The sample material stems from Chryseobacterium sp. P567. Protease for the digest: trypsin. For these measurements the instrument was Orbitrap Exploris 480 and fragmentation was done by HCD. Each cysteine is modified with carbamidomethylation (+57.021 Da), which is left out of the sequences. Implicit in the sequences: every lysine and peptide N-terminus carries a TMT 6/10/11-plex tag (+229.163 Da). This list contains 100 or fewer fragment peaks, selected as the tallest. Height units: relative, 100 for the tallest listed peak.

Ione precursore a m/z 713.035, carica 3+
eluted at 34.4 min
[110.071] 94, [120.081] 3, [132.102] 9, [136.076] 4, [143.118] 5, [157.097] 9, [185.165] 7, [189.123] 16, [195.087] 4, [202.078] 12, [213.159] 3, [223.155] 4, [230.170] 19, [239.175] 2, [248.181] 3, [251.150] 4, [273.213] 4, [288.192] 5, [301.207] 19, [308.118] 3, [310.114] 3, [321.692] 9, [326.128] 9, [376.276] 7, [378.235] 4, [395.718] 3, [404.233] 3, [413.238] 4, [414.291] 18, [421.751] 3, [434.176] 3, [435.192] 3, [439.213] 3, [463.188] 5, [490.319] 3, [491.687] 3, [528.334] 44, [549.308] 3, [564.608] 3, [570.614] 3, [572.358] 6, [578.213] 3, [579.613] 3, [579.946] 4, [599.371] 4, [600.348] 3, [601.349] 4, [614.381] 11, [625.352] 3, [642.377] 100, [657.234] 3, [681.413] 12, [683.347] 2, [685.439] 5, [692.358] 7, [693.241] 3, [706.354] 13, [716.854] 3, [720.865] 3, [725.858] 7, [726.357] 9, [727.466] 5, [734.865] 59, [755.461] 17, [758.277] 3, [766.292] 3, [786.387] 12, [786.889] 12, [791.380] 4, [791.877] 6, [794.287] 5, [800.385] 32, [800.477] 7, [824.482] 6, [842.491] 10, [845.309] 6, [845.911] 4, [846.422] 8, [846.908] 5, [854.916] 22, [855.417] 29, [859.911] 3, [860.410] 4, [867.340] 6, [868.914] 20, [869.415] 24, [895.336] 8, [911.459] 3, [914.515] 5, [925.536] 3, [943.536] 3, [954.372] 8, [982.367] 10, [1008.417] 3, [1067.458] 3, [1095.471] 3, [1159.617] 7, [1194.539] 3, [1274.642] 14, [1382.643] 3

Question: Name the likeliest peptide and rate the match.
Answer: ALNNLSTTDDHGMHIVGL
Est. probability: 99%

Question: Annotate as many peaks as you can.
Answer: [(132.102, "y1"), (189.123, "y2"), (288.192, "y3"), (1382.643, "y13"), (301.207, "b1"), (414.291, "b2"), (528.334, "b3"), (642.377, "b4"), (755.461, "b5"), (842.491, "b6"), (943.536, "b7"), (1159.617, "b9"), (1274.642, "b10"), (706.354, "b11++"), (734.865, "b12++"), (800.385, "b13++"), (868.914, "b14++"), (625.352, "b4-NH3"), (824.482, "b6-H2O"), (925.536, "b7-H2O"), (725.858, "b12-H2O++"), (726.357, "b12-NH3++"), (791.380, "b13-H2O++"), (791.877, "b13-NH3++"), (859.911, "b14-H2O++"), (273.213, "a1"), (614.381, "a4"), (727.466, "a5"), (157.097, "int(VG)"), (185.165, "int(IV-CO)"), (195.087, "int(HG)"), (213.159, "int(IV)"), (223.155, "int(HI-CO)"), (251.150, "int(HI)"), (310.114, "int(DHG)"), (326.128, "int(HGM)"), (439.213, "int(GMHI)"), (463.188, "int(HGMH)"), (110.071, "Imm-H"), (230.170, "cleaved tag"), (860.410, "b14-H2O++ 13C"), (869.415, "b14++ 13C")]